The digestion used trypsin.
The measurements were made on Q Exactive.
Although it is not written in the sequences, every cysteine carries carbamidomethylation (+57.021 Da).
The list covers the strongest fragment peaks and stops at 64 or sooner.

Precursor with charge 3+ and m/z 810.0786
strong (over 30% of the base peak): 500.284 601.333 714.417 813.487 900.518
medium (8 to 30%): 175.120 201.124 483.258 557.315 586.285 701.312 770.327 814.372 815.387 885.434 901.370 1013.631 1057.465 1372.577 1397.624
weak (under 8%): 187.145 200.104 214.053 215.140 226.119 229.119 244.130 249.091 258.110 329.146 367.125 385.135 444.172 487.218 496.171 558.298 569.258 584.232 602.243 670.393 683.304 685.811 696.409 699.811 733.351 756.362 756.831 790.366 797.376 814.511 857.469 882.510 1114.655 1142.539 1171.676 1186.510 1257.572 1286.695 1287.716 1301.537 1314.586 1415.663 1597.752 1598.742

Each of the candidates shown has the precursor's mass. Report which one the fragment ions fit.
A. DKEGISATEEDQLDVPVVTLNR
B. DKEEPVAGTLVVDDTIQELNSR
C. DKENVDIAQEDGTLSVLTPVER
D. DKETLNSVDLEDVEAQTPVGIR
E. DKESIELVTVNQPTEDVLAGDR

C, which is DKENVDIAQEDGTLSVLTPVER. Ion types: b and y; matched: 2 for A, 2 for B, 17 for C, 2 for D and 2 for E.

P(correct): 0.99
Ion assignments: 175.120 -> y(1); 500.284 -> y(4); 601.333 -> y(5); 714.417 -> y(6); 813.487 -> y(7); 900.518 -> y(8); 1114.655 -> y(10); 1171.676 -> y(11); 1286.695 -> y(12); 244.130 -> b(2); 487.218 -> b(4); 586.285 -> b(5); 701.312 -> b(6); 885.434 -> b(8); 1142.539 -> b(10); 1257.572 -> b(11); 1314.586 -> b(12); 483.258 -> y(4)-NH3; 696.409 -> y(6)-H2O; 882.510 -> y(8)-H2O; 226.119 -> b(2)-H2O; 569.258 -> b(5)-NH3; 683.304 -> b(6)-H2O; 797.376 -> b(7)-NH3; 1397.624 -> b(13)-H2O; 699.811 -> b(13)-NH3^2+; 1597.752 -> b(15)-H2O; 187.145 -> internal TL-CO; 200.104 -> internal AQ; 201.124 -> internal LS; 215.140 -> internal TL; 229.119 -> internal DI; 258.110 -> internal QE; 329.146 -> internal NVD; 444.172 -> internal AQED; 1598.742 -> b(15)-H2O isotope